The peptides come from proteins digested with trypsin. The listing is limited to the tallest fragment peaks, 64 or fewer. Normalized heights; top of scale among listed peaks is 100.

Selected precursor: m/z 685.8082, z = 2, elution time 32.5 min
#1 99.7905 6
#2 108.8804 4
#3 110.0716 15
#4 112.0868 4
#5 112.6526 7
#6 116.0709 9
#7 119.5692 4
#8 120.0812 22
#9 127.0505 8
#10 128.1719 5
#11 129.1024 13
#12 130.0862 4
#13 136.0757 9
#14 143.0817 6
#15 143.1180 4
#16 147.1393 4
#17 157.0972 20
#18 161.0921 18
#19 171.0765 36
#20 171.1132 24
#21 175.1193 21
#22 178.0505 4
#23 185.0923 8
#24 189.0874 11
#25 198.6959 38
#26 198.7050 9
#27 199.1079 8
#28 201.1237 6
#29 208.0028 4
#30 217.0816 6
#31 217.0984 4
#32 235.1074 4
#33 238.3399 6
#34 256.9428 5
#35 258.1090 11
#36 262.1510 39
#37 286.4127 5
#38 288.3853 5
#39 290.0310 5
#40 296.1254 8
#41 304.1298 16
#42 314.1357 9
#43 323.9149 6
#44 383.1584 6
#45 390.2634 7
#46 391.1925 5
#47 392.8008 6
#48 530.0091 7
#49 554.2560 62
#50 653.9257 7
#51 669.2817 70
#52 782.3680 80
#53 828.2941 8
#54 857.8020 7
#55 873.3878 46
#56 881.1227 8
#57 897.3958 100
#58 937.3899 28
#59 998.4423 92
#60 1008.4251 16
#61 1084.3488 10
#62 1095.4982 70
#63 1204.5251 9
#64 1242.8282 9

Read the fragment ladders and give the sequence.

The 2+ precursor ion, m/z 685.8082, has neutral mass 1369.602 Da.

y series, read from the C-terminus, starting from water plus a proton (19.018):
y1 175.1193: +156.1015 = R
y2 262.1510: +87.0317 = S
y3 391.1925: +129.0415 = E
y4 554.2560: +163.0635 = Y
y5 669.2817: +115.0257 = D
y6 782.3680: +113.0863 = L/I
y7 897.3958: +115.0278 = D
y8 998.4423: +101.0465 = T
y9 1095.4982: +97.0559 = P
End of the y ladder to MH+: 275.11 = a gap that fits F + Q, or K + M(+15.99), or M(+15.99) + Q (order open)

Together the steps give [275.11]PTDLDYESR, with each open stretch written as its mass. Read L as L or I.

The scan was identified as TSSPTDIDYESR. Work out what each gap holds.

The gap of 275.11 is TSS, calculated 275.112.
Calculated mass 1369.600 Da; observed 1369.602 Da.

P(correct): 99%
Ion assignments:
112.0868,immonium R-NH3
136.0757,immonium Y
157.0972,internal-SP-CO
161.0921,a2
171.0765,b2-H2O
171.1132,internal-PT-CO
175.1193,y1
185.0923,internal-SP
189.0874,b2
199.1079,internal-PT
217.0816,internal-TD
258.1090,b3-H2O
262.1510,y2
296.1254,internal-PTD-H2O
314.1357,internal-PTD
391.1925,y3
554.2560,y4
669.2817,y5
782.3680,y6
897.3958,y7
998.4423,y8
1095.4982,y9